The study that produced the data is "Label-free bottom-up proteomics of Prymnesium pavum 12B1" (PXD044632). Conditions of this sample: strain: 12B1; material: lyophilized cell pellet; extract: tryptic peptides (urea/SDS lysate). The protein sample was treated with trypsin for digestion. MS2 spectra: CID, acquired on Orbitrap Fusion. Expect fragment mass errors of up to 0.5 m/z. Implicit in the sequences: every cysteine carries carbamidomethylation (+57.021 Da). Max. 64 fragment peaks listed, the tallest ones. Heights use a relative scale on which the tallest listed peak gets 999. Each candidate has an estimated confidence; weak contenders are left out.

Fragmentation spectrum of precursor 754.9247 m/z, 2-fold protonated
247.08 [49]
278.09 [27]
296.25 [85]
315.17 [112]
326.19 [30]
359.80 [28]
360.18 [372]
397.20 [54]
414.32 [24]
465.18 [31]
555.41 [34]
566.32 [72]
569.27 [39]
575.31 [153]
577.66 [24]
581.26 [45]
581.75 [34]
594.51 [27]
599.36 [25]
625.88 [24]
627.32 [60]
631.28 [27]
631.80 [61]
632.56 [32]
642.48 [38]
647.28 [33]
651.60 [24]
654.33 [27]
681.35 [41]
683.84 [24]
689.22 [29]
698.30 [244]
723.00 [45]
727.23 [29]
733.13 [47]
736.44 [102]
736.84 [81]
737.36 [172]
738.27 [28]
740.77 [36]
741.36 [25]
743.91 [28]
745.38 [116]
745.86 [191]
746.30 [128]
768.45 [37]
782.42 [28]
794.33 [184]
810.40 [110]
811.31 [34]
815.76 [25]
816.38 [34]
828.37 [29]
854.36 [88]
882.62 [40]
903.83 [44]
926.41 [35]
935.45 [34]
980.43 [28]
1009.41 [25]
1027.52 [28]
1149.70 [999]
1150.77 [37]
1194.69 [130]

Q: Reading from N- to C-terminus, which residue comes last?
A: K = lysine.

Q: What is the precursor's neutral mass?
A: The value is 1507.835 Da, the product of (m/z − 1.00728) and 2.

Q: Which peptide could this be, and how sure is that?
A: {"M(ox)VIPGLNSPGLVPAK": "99%"}

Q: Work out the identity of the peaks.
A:
315.17 y3 +PAK
414.32 y4 +V
768.45 y8
882.62 y9 +N
1149.70 y12 +PGL
575.31 y12²⁺
247.08 b2 +M(ox)V
360.18 b3 +I
627.32 b6 +PGL
741.36 b7 +N
828.37 b8 +S
1194.69 b12
397.20 y4-NH3
810.40 b8-H2O
599.36 a6
745.86 parent-H2O²⁺
1150.77 y12 iso1